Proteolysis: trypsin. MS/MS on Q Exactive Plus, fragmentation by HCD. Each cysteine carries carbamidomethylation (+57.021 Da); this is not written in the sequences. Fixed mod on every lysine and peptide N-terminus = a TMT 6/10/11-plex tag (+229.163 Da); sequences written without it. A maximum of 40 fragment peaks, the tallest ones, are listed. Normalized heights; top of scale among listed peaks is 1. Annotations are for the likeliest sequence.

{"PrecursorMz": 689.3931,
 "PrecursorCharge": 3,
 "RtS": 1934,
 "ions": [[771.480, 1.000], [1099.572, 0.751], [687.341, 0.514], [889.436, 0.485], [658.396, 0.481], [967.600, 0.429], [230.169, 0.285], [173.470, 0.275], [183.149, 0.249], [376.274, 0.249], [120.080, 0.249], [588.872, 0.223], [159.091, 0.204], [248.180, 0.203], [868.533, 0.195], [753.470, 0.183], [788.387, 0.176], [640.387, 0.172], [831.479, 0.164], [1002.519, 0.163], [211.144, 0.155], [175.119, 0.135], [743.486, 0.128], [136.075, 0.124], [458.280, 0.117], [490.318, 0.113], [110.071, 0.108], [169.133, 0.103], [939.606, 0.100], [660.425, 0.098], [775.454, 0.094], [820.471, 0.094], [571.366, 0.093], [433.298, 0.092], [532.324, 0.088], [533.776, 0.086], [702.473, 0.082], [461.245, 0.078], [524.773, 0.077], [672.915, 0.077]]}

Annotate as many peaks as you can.
b5 (771.480); y10 (1099.572); y6 (687.341); y8 (889.436); b4 (658.396); b7 (967.600); whole tag (230.169); internal-LP-CO (183.149); b6 (868.533); b5-H2O (753.470); y7 (788.387); b4-H2O (640.387); y9 (1002.519); internal-LP (211.144); y1 (175.119); a5 (743.486); b2 (458.280); a7 (939.606); b3 (571.366); y4 (461.245)

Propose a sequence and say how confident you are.
LDLSLPVPLTTPETANR (confidence 0.99)

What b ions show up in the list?
b2, b3, b4, b5, b6 and b7.

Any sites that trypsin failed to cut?
No.

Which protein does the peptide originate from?
Cleavage and polyadenylation specificity factor subunit 2 (CTHT_0017020, G0S2F2, Chaetomium thermophilum), residues 875 to 891.

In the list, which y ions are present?
y1, y4, y6, y7, y8, y9 and y10.